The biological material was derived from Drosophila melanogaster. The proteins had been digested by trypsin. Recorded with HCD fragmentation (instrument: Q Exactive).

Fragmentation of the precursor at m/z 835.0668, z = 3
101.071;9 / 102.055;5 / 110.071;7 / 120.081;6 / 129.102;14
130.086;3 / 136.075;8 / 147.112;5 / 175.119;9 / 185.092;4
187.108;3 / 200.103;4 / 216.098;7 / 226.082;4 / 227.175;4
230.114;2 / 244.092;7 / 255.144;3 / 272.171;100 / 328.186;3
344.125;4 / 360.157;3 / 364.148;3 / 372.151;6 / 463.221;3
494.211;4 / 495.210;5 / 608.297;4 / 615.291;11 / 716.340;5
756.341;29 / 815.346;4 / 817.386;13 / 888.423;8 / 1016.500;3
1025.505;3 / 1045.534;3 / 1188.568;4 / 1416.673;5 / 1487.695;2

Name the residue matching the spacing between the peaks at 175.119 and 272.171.
That is a gap of 97.052, so it matches proline (P) (residue mass 97.053).

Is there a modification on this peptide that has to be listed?
None.

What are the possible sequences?
NEQTEGRPLYLDAQATTPMDPR
Assignment confidence: high, 99%

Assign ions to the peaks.
- 175.119: y1
- 272.171: y2
- 615.291: y5
- 716.340: y6
- 817.386: y7
- 888.423: y8
- 244.092: b2
- 372.151: b3
- 1025.505: b9
- 1188.568: b10
- 1416.673: b12
- 255.144: y2-NH3
- 226.082: b2-H2O
- 216.098: a2
- 200.103: internal AQ
- 230.114: internal QT
- 344.125: internal PMD
- 463.221: internal YLDA
- 101.071: imm Q
- 102.055: imm E
- 136.075: imm Y

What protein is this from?
Cysteine desulfurase, mitochondrial (Nfs1, Q9VKD3), residues 56 to 77 (not unique: other genes encoding it, 1).

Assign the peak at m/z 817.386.
The signal at m/z 817.386 corresponds to y7, namely the last 7 residues (TTPMDPR), charge 1+.

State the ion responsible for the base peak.
The annotation at m/z 272.171 is y2, which stands for the last 2 residues (PR), charge 1+.

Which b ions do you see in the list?
b2, b3, b9, b10 and b12.